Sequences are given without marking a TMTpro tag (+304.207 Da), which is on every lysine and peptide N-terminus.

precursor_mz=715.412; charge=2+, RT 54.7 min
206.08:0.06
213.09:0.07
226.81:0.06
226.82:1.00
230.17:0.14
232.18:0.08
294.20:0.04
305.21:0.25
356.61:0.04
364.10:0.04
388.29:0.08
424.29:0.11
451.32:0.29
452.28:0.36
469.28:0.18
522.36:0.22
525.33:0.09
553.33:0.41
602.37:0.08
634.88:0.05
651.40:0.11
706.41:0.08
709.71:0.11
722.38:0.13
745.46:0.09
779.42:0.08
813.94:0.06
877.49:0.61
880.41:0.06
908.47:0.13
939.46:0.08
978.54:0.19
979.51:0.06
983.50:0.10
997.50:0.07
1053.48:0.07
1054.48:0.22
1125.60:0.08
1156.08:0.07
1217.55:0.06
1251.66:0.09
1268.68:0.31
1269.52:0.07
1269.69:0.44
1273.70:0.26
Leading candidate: FTPEEAK
Est. probability: 98%
Monoisotopic mass: 1428.8110 Da
Explained intensity: 41%
Bonds covered: 5 of 6
Observed mass: 1428.809 Da
Peaks accounted for: [(451.32, "y1"), (522.36, "y2"), (651.40, "y3"), (877.49, "y5"), (978.54, "y6"), (452.28, "b1"), (553.33, "b2"), (779.42, "b4"), (908.47, "b5"), (979.51, "b6"), (424.29, "a1"), (525.33, "a2"), (706.41, "p-18^2"), (305.21, "whole tag")]

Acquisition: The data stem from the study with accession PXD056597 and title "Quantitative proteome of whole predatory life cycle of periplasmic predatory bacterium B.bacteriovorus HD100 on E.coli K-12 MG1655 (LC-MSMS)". The sample derives from Bdellovibrio bacteriovorus HD100. Sample details: strain: HD100 and K-12 MG1655; material: cell pellet; genotype: wild type; medium: Ca/HEPES buffer. The peptides come from proteins digested with trypsin. Source instrument: Orbitrap Fusion Lumos.